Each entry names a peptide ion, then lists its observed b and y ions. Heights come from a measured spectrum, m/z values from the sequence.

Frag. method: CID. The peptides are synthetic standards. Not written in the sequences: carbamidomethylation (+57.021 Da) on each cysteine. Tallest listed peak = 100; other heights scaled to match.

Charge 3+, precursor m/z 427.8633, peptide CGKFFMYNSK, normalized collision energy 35
1. 147.113:3 = y1+
2. 173.581:1 = b3++
3. 218.059:11 = b2+
4. 234.145:4 = y2+
5. 247.115:2 = b4++
6. 256.129:7 = y4++
7. 320.649:8 = b5++
8. 321.649:12 = y5++
9. 346.154:3 = b3+
10. 348.188:68 = y3+
11. 386.169:20 = b6++
12. 395.184:8 = y6++
13. 467.701:4 = b7++
14. 468.718:2 = y7++
15. 493.223:8 = b4+
16. 511.251:83 = y4+
17. 524.723:6 = b8++
18. 532.765:100 = y8++
19. 561.276:12 = y9++
20. 568.239:10 = b9++
21. 640.291:17 = b5+
22. 642.292:34 = y5+
23. 771.332:7 = b6+
24. 789.360:1 = y6+

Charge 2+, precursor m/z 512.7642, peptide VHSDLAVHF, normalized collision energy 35
1. 166.086:26 = y1+
2. 220.100:17 = b4++
3. 237.135:68 = b2+
4. 303.145:23 = y2+
5. 324.167:6 = b3+
6. 394.701:3 = y7++
7. 402.214:4 = y3+
8. 430.225:66 = b8++
9. 439.194:20 = b4+
10. 463.230:57 = y8++
11. 473.251:5 = y4+
12. 552.278:3 = b5+
13. 586.335:10 = y5+
14. 623.315:10 = b6+
15. 701.362:9 = y6+
16. 722.383:28 = b7+
17. 788.394:100 = y7+
18. 859.442:17 = b8+

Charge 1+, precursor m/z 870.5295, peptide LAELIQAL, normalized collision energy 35
1. 314.171:7 = b3+
2. 331.198:3 = y3+
3. 427.255:16 = b4+
4. 444.282:4 = y4+
5. 540.339:32 = b5+
6. 557.366:3 = y5+
7. 668.398:38 = b6+
8. 686.408:4 = y6+
9. 739.435:100 = b7+
10. 757.445:2 = y7+